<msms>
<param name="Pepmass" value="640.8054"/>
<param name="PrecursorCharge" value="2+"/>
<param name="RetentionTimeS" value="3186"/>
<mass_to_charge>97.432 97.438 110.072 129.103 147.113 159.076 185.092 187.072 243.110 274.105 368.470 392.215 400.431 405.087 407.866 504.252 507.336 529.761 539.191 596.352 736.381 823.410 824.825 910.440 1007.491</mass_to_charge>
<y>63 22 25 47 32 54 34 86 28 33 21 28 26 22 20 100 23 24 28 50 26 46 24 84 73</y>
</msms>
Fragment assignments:
- 504.25: y11++
- 187.07: b2
- 910.44: y10
- 1007.49: y11
- 159.08: a2
- 129.10: y1-H2O
- 823.41: y9
- 185.09: int. SP
- 274.11: b3
- 147.11: y1
- 392.22: y4
- 736.38: y8
Best match: DASPSSSSAVASSK
Chance of being right: 0.99
Runners-up: -
Monoisotopic mass: 1279.5892 Da; Precursor mass error: +5.5 ppm; Explained intensity: 63%; Bonds covered: 7 of 13; Protein: Periphilin-1 (Pphln1, Q8K2H1); Position in protein: 217-230; Species: Mus musculus; Measured neutral mass: 1279.596 Da; Order taken from the database: D1-A2, S7-V10, A11-S13

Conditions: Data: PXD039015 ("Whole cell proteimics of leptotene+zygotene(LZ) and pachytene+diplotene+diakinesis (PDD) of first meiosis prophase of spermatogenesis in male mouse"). The sample was sourced from Mus musculus. The protease used was trypsin. Mass spectrometer Q Exactive Plus, fragmentation HCD.